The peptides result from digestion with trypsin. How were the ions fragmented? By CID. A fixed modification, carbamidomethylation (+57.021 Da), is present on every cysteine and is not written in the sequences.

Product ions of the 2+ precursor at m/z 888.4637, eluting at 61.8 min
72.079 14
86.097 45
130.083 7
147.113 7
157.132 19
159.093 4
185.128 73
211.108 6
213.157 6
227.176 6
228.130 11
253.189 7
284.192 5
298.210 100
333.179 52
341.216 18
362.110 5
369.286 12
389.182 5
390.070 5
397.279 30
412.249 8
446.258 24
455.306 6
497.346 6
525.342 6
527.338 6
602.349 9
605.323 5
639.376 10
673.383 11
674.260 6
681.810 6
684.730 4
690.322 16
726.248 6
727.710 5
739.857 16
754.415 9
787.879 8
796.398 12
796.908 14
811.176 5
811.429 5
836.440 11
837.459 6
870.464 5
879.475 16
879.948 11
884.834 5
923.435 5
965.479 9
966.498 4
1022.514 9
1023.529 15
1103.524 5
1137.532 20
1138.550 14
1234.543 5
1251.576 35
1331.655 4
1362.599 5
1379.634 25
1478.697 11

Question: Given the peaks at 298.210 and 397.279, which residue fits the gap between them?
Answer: The gap amounts to 99.069; the matching residue is valine (V) at residue mass 99.068.

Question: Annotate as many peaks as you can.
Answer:
147.11	y1 +K
333.18	y3 +GE
446.26	y4 +I
602.35	y6 +GV
673.38	y7 +A
836.44	y8 +Y
965.48	y9 +E
1022.51	y10 +G
1137.53	y11 +D
1251.58	y12 +N
1379.63	y13 +Q
690.32	y13++
1478.70	y14 +V
739.86	y14++
796.40	y15++ +I
185.13	b2 +AI
298.21	b3 +I
397.28	b4 +V
525.34	b5 +Q
639.38	b6 +N
754.42	b7 +D
811.43	b8 +G
1103.52	b10 +EY
1234.54	y12-NH3
1362.60	y13-NH3
681.81	y13-NH3++
787.88	y15-NH3++
923.44	b9-NH3
157.13	a2
369.29	a4
497.35	a5
879.95	p-NH3++
213.16	internal IV
227.18	internal II
341.22	internal IVQ
72.08	imm(V)
86.10	imm(L/I)

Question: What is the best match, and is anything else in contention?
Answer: AIIVQNDGEYAGVIGEK - 99%

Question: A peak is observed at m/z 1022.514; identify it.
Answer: Ion y10 is the peak at m/z 1022.514: the last 10 residues (GEYAGVIGEK), charge 1+.

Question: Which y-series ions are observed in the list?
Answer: y1, y3, y4, y6, y7, y8, y9, y10, y11, y12, y13, y14 and y15.

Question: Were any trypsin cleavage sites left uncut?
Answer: No site was missed.